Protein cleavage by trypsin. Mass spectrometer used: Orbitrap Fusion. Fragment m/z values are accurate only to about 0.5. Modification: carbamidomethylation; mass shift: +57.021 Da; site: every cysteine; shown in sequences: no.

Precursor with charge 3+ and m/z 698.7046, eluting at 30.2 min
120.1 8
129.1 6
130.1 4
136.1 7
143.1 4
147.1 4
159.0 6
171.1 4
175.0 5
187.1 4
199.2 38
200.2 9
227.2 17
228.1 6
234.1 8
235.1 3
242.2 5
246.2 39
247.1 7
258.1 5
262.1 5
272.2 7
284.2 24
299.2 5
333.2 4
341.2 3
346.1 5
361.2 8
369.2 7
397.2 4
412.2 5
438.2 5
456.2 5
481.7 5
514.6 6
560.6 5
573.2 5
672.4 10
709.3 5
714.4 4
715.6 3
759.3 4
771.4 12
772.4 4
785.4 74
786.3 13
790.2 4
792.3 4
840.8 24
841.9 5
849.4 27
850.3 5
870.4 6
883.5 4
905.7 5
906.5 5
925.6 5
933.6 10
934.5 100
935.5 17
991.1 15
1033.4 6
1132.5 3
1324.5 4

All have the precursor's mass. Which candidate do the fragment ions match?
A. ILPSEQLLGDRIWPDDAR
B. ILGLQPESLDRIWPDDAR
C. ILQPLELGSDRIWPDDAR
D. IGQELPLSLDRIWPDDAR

B (ILGLQPESLDRIWPDDAR). Ion types: b and y; matched: 10 for A, 15 for B, 10 for C and 10 for D.

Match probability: 0.99
What each peak is: 159.0: imm. W, 175.0: y1, 199.2: a2, 227.2: b2, 246.2: y2, 284.2: b3, 361.2: y3, 397.2: b4, 573.2: y5, 672.4: y11++, 759.3: y6, 785.4: y13++, 840.8: y14-H2O++ or y14-NH3++, 849.4: y14++, 933.6: b9-H2O, 934.5: y16++, 991.1: y17++